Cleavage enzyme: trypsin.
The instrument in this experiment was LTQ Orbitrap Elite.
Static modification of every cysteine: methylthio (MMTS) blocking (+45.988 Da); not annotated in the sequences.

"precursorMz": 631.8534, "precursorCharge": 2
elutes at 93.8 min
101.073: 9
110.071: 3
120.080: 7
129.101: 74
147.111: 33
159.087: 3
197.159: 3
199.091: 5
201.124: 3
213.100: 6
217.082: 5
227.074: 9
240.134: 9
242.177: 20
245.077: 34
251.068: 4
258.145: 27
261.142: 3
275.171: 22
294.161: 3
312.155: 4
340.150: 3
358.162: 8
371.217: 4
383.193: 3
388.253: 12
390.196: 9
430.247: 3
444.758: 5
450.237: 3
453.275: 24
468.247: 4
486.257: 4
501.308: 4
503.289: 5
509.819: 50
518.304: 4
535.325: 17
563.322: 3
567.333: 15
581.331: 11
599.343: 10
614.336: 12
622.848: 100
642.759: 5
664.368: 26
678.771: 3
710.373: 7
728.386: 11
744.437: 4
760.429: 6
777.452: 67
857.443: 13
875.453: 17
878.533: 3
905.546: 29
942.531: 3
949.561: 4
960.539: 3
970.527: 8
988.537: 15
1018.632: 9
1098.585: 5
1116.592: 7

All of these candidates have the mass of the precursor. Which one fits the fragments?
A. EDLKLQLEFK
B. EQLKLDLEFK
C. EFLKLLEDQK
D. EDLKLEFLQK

The answer is EDLKLEFLQK, option D. Matches (b and y ions) = 13 for A, 3 for B, 7 for C and 19 for D.

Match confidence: confident
Peaks accounted for: y1 at 147.111 | y2 at 275.171 | y3 at 388.253 | y4 at 535.325 | y5 at 664.368 | y6 at 777.452 | y7 at 905.546 | y7++ at 453.275 | y8 at 1018.632 | y8++ at 509.819 | y9++ at 567.333 | b2 at 245.077 | b3 at 358.162 | b4 at 486.257 | b5 at 599.343 | b6 at 728.386 | b7 at 875.453 | b8 at 988.537 | b9 at 1116.592 | y1-H2O at 129.101 | y2-NH3 at 258.145 | y6-NH3 at 760.429 | y8-NH3++ at 501.308 | b3-H2O at 340.150 | b4-H2O at 468.247 | b5-H2O at 581.331 | b6-H2O at 710.373 | b7-H2O at 857.443 | b8-H2O at 970.527 | b9-H2O at 1098.585 | a2 at 217.082 | a8 at 960.539 | precursor-H2O++ at 622.848 | internal-LEFL at 503.289 | Imm-Q at 101.073 | Imm-F at 120.080